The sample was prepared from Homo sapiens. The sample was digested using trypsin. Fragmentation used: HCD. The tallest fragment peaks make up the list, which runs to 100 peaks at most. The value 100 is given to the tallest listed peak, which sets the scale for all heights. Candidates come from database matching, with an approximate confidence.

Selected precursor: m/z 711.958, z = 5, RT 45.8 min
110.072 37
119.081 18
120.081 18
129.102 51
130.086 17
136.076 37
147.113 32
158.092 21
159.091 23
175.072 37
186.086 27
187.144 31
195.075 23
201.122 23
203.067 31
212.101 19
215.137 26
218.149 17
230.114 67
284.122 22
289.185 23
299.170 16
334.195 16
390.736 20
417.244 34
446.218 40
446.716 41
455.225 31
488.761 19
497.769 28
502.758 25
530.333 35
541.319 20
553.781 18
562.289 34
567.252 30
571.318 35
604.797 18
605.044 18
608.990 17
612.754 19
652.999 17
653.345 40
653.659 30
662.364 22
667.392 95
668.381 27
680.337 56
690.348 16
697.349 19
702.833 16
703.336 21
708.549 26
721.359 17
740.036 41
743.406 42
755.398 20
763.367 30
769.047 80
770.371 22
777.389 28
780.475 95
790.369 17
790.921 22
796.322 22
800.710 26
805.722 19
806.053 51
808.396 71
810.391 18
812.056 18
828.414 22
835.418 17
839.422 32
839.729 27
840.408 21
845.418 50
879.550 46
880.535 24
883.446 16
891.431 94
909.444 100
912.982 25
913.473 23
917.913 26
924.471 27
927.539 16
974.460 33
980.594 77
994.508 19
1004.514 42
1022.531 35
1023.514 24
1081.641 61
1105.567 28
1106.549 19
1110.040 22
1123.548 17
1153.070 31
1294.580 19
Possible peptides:
* DSVQHLQTLTQSGADQHEAWNQTTVIHLQAAK, probability 99%
Modifications: none
Chemical formula: C152H239N47O52
Monoisotopic mass: 3554.7502 Da
Share of listed intensity explained: 62%
From protein: Peroxisomal acyl-coenzyme A oxidase 2 (ACOX2, Q99424)
Location: 513-544
Residues the ladder does not order: D1-S2, V3-H5, G13-A14, D15-E18, N21-Q22
Identified fragments: 909.44 b8 | 667.39 y6 | 780.48 y7 | 891.43 b8-H2O | 769.05 y21+++ | 980.59 y9 | 808.40 b7 | 230.11 internal QT | 1081.64 y10 | 680.34 b6 | 129.10 y1-H2O | 845.42 y23+++ | 879.55 y8 | 1004.51 b9-H2O | 740.04 y20+++ | 446.72 b8-NH3++ | 446.22 b8-H2O++ | 175.07 a2 | 110.07 immonium H | 530.33 y5 | 1022.53 b9 | 562.29 b10++ | 417.24 y4 | 147.11 y1 | 187.14 internal TL-CO | 203.07 b2 | 455.23 b8++ | 1153.07 y21++ | 567.25 b5 | 1105.57 b10-H2O | 215.14 internal TL | 708.55 precursor-NH3^5 | 502.76 b9-H2O++ | 159.09 immonium W | 289.19 y3 | 201.12 y2-NH3 | 284.12 b3-H2O | 662.36 y12++ | 790.92 y14++ | 541.32 y10++ | 390.74 y7++ | 755.40 y13++ | 212.10 internal QT-H2O | 697.35 y18+++ | 1106.55 b10-NH3 | 553.78 b10-NH3++ | 130.09 y1-NH3 | 790.37 b7-H2O | 218.15 y2 | 334.20 y6++